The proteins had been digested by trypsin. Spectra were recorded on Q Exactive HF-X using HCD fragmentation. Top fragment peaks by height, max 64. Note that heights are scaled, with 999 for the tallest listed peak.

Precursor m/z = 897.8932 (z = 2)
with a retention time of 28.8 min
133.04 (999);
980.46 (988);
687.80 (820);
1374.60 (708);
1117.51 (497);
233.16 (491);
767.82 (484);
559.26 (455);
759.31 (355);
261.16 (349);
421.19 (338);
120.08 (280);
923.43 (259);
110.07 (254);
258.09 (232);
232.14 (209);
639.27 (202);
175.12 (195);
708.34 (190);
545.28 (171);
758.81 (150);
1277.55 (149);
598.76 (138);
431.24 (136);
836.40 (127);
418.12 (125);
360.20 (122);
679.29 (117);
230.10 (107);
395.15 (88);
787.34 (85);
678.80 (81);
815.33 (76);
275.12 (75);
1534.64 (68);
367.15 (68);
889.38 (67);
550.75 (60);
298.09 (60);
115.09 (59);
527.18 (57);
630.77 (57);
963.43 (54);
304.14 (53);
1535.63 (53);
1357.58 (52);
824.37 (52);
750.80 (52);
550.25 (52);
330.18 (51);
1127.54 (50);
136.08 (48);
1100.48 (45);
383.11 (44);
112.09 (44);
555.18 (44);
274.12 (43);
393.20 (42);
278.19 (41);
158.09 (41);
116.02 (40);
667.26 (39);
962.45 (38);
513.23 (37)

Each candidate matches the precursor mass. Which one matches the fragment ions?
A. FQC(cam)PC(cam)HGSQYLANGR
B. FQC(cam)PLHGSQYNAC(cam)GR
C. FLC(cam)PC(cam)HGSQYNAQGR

Which one? C, FLC(cam)PC(cam)HGSQYNAQGR. The number of matched b and y ions is 3 for A, 3 for B and 20 for C.

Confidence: 99%
Peak identities: 175.12 [y1 +R] | 232.14 [y2 +G] | 360.20 [y3 +Q] | 431.24 [y4 +A] | 545.28 [y5 +N] | 708.34 [y6 +Y] | 836.40 [y7 +Q] | 923.43 [y8 +S] | 980.46 [y9 +G] | 1117.51 [y10 +H] | 559.26 [y10 2+] | 1277.55 [y11 +C(cam)] | 639.27 [y11 2+] | 1374.60 [y12 +P] | 687.80 [y12 2+] | 767.82 [y13 2+ +C(cam)] | 824.37 [y14 2+ +L] | 261.16 [b2 +FL] | 421.19 [b3 +C(cam)] | 815.33 [b6 +PC(cam)H] | 158.09 [y1-NH3] | 963.43 [y9-NH3] | 1100.48 [y10-NH3] | 550.25 [y10-H2O 2+] | 550.75 [y10-NH3 2+] | 630.77 [y11-NH3 2+] | 1357.58 [y12-NH3] | 678.80 [y12-H2O 2+] | 679.29 [y12-NH3 2+] | 758.81 [y13-H2O 2+] | 759.31 [y13-NH3 2+] | 233.16 [a2] | 393.20 [a3] | 787.34 [a6] | 889.38 [precursor-NH3 2+] | 230.10 [int(C(cam)P-CO)] | 258.09 [int(C(cam)P)] | 274.12 [int(LC(cam))] | 298.09 [int(C(cam)H)] | 395.15 [int(PC(cam)H)] | 418.12 [int(C(cam)PC(cam))] | 555.18 [int(C(cam)PC(cam)H)] | 667.26 [int(PC(cam)HGSQ)] | 110.07 [imm. H] | 112.09 [imm. R-NH3] | 120.08 [imm. F] | 133.04 [imm. C(cam)] | 136.08 [imm. Y]